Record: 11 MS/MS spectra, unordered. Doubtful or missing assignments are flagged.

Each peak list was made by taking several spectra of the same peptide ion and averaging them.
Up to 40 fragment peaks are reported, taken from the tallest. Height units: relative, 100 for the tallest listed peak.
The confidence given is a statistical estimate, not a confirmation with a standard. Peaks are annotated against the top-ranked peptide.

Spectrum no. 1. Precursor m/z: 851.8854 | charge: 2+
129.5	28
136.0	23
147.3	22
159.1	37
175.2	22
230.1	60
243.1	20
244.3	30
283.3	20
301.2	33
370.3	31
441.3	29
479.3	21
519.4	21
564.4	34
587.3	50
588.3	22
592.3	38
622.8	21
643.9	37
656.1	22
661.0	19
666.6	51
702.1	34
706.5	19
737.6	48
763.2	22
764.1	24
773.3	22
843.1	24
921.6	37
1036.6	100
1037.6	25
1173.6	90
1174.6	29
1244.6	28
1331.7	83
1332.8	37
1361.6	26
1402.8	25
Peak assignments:
- 175.2: y1+ +R
- 519.4: y4+ +AC(cam)L
- 921.6: y7+ +C(cam)EL
- 1036.6: y8+ +D
- 1173.6: y9+ +H
- 587.3: y9++
- 1244.6: y10+ +A
- 622.8: y10++
- 1331.7: y11+ +S
- 666.6: y11++
- 1402.8: y12+ +A
- 702.1: y12++
- 737.6: y13++ +A
- 773.3: y14++ +A
- 159.1: b2+ +SA
- 230.1: b3+ +A
- 301.2: b4+ +A
- 283.3: b4-H2O+
- 441.3: b6-H2O+
- 843.1: prec-H2O++
- 1037.6: y8+ isotope
- 1174.6: y9+ isotope
- 1332.8: y11+ isotope
Candidate peptides:
- SAAAASAHDC(cam)ELAC(cam)LR, almost certain, 99%
Share of listed intensity explained: 68%; Bonds covered: 10 of 15

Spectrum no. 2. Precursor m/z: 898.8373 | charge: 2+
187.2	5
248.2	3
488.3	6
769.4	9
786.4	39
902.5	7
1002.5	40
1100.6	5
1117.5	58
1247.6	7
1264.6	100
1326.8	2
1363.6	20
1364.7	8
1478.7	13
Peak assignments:
- 786.4: y5+
- 1002.5: y7+ +TD
- 1117.5: y8+ +D
- 1264.6: y9+ +F
- 1363.6: y10+ +V
- 1478.7: y11+ +D
- 769.4: y5-NH3+
- 1100.6: y8-NH3+
- 1247.6: y9-NH3+
- 1364.7: y10+ isotope
Candidate peptides:
- SAC(cam)DVFDTDQYC(cam)C(cam)R, highly likely, 90%
Share of listed intensity explained: 93%; Bonds covered: 6 of 13

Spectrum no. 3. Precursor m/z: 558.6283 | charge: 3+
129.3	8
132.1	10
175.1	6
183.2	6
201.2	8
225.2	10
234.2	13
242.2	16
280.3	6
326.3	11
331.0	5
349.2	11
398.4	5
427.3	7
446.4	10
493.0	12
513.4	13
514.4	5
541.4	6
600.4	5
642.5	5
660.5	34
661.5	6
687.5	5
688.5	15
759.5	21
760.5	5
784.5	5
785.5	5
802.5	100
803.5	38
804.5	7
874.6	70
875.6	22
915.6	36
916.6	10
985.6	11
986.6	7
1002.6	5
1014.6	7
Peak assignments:
- 234.2: y2+ +SK
- 349.2: y3+ +D
- 175.1: y3++
- 280.3: y5++ +PI
- 660.5: y6+ +T
- 331.0: y6++
- 759.5: y7+ +V
- 398.4: b3+ +RLQ
- 513.4: b4+ +D
- 600.4: b5+ +S
- 687.5: b6+ +S
- 802.5: b7+ +D
- 915.6: b8+ +I
- 1014.6: b9+ +V
- 541.4: y5-H2O+
- 642.5: y6-H2O+
- 784.5: b7-H2O+
- 785.5: b7-NH3+
- 242.2: a2+
- 514.4: b4+ isotope
- 661.5: y6+ isotope
- 760.5: y7+ isotope
- 803.5: b7+ isotope
- 916.6: b8+ isotope
Candidate peptides:
- RLQDSSDIVTPIDSK, almost certain, 99%
Share of listed intensity explained: 63%; Bonds covered: 10 of 14

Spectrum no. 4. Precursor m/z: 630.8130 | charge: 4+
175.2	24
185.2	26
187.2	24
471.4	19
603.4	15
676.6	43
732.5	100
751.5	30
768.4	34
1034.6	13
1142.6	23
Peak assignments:
- 1142.6: y10+
- 676.6: y20+++
- 732.5: b8+
Candidate peptides:
- RPAPAPAAASPGC(cam)SSFDLASHPDLK, about even, 60%

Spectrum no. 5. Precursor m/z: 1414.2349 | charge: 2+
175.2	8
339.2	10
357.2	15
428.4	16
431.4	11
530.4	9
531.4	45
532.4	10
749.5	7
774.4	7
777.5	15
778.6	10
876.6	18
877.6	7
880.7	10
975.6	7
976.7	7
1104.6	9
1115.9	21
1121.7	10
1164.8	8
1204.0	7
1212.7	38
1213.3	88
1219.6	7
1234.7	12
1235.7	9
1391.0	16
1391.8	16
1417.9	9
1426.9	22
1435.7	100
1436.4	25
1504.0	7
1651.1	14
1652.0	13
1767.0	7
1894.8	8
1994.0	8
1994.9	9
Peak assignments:
- 175.2: y1+ +R
- 531.4: y5+
- 880.7: y8+ +FSD
- 1121.7: y10+ +QI
- 1234.7: y11+ +I
- 1391.0: y13+ +GV
- 1504.0: y14+ +L
- 1651.1: y15+ +F
- 1894.8: y17+ +ED
- 1994.0: y18+ +V
- 1115.9: y20++ +HV
- 1212.7: y22++ +PP
- 975.6: y9-H2O+
- 1104.6: y10-NH3+
- 1204.0: y22-H2O++
- 532.4: y5+ isotope
- 1235.7: y11+ isotope
- 1391.8: y13+ isotope
- 1652.0: y15+ isotope
- 1994.9: y18+ isotope
Candidate peptides:
- SGSTAPPHVVEDFLGVIQIFSDGSIVR, highly likely, 90%
Share of listed intensity explained: 41%; Bonds covered: 12 of 26

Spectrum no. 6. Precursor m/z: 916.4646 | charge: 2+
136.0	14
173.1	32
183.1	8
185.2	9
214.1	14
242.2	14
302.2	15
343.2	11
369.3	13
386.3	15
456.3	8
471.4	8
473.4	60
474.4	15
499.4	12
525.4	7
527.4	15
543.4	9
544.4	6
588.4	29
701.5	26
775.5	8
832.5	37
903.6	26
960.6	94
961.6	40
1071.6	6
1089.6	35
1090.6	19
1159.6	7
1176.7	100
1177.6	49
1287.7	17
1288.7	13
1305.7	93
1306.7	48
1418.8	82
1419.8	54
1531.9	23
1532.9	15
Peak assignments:
- 473.4: y4+
- 588.4: y5+ +D
- 701.5: y6+ +L
- 832.5: y7+ +M
- 903.6: y8+ +A
- 960.6: y9+ +G
- 1089.6: y10+ +E
- 1176.7: y11+ +S
- 1305.7: y12+ +E
- 1418.8: y13+ +L
- 1531.9: y14+ +I
- 173.1: b2+ +TA
- 527.4: b5+ +QIL
- 343.2: y3-NH3+
- 456.3: y4-NH3+
- 1071.6: y10-H2O+
- 1159.6: y11-NH3+
- 1287.7: y12-H2O+
- 386.3: a4+
- 499.4: a5+
- 474.4: y4+ isotope
- 961.6: y9+ isotope
- 1090.6: y10+ isotope
- 1177.6: y11+ isotope
- 1306.7: y12+ isotope
- 1419.8: y13+ isotope
- 1532.9: y14+ isotope
Candidate peptides:
- TAQILESEGAMLDLANR, almost certain, 99%
Share of listed intensity explained: 88%; Bonds covered: 12 of 16

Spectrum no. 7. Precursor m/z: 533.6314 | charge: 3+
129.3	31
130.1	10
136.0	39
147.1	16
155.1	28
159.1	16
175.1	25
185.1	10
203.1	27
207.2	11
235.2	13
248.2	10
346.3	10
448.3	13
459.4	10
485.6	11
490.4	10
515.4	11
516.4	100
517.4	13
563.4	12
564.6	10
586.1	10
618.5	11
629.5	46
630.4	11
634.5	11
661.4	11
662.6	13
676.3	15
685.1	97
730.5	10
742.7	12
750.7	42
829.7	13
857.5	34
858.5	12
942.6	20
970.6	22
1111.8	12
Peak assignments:
- 175.1: y1+ +R
- 346.3: y3+ +NG
- 459.4: y4+ +I
- 516.4: y5+ +G
- 629.5: y6+ +L
- 1111.8: y11+
- 634.5: y12++ +R
- 685.1: y13++ +T
- 750.7: y14++ +M
- 857.5: b8+
- 970.6: b9+ +L
- 618.5: b12-H2O++
- 203.1: a2+
- 517.4: y5+ isotope
- 630.4: y6+ isotope
- 858.5: b8+ isotope
Candidate peptides:
- VMTRPGSQLLGINGR, almost certain, 99%
Share of listed intensity explained: 58%; Bonds covered: 10 of 14

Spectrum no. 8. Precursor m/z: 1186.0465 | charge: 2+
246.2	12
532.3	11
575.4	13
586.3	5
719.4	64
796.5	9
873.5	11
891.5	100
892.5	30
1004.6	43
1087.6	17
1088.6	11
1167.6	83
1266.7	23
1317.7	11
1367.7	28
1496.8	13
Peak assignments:
- 246.2: y2+ +VK
- 575.4: y5+ +AEE
- 719.4: y7+ +GS
- 891.5: y9+ +GN(deam)
- 1004.6: y10+ +L
- 1167.6: y11+ +Y
- 1266.7: y12+ +V
- 1367.7: y13+ +T
- 1496.8: y14+ +E
- 873.5: y9-H2O+
- 1087.6: b10-H2O+
- 892.5: y9+ isotope
- 1088.6: b10-H2O+ isotope
Candidate peptides:
- VIGTEDEMETVYLGN(deam)GSAEEVK, highly likely, 90%
Share of listed intensity explained: 93%; Bonds covered: 9 of 21

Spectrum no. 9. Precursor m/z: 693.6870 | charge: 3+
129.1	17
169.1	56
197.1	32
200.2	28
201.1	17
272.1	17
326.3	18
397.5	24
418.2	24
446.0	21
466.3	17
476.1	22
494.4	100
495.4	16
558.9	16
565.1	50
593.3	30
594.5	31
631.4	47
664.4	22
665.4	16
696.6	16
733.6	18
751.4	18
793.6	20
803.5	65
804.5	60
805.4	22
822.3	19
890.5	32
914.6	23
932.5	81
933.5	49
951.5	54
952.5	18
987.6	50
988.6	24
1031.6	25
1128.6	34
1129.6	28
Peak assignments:
- 418.2: y4+
- 631.4: y7+ +GGV
- 803.5: y9+ +GD
- 932.5: y10+ +E
- 1031.6: y11+ +V
- 1128.6: y12+ +P
- 565.1: y12++
- 793.6: y17++
- 494.4: b5+
- 593.3: b6+ +V
- 664.4: b7+ +A
- 751.4: b8+ +S
- 951.5: b10+ +AQ(deam)
- 466.3: a5+
- 495.4: b5+ isotope
- 933.5: y10+ isotope
- 952.5: b10+ isotope
- 1129.6: y12+ isotope
Candidate peptides:
- VASHVVASAQ(deam)PVEGDGGVGSVR, almost certain, 99%
Share of listed intensity explained: 55%; Bonds covered: 10 of 21

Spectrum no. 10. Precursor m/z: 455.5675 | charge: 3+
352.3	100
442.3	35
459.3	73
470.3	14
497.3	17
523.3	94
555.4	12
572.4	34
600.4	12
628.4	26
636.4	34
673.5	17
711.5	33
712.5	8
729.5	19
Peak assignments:
- 523.3: y4+
- 636.4: y5+ +L
- 352.3: b3+ +TLH
- 628.4: b5+ +LY
- 729.5: b6+ +T
- 711.5: b6-H2O+
- 712.5: b6-H2O+ isotope
Candidate peptides:
- TLHLYTLNM(ox)DK, highly likely, 90%
Share of listed intensity explained: 59%; Bonds covered: 4 of 10; Protein match: Methylenetetrahydrofolate reductase (NADH) 1 (Q9SE94); Location: 281-291

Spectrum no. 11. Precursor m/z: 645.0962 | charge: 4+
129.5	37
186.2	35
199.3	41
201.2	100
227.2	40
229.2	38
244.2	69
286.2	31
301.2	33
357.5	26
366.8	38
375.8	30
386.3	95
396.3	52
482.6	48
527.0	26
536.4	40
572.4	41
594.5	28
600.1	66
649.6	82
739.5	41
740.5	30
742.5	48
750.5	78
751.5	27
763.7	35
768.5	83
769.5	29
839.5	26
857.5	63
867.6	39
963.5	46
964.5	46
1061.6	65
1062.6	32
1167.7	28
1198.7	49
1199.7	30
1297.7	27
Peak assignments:
- 244.2: y2+ +PK
- 357.5: y3+ +L
- 739.5: y7+
- 1198.7: y12+
- 600.1: y12++
- 1297.7: y13+ +V
- 649.6: y13++
- 763.7: y15++ +DI
- 396.3: b4+
- 594.5: b6+ +PT
- 768.5: b8+ +SS
- 867.6: b9+ +V
- 527.0: b11++ +NA
- 1167.7: b12+ +D
- 750.5: b8-H2O+
- 963.5: b10-H2O+
- 964.5: b10-NH3+
- 839.5: a9+
- 1199.7: y12+ isotope
Candidate peptides:
- RPAAPTSSVNADIVGTSTLHSASLPK, almost certain, 99%
Share of listed intensity explained: 48%; Bonds covered: 11 of 25

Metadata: Species sampled: Zea mays. Fragmentation mode: HCD. Expect fragment mass errors of up to 0.5 m/z.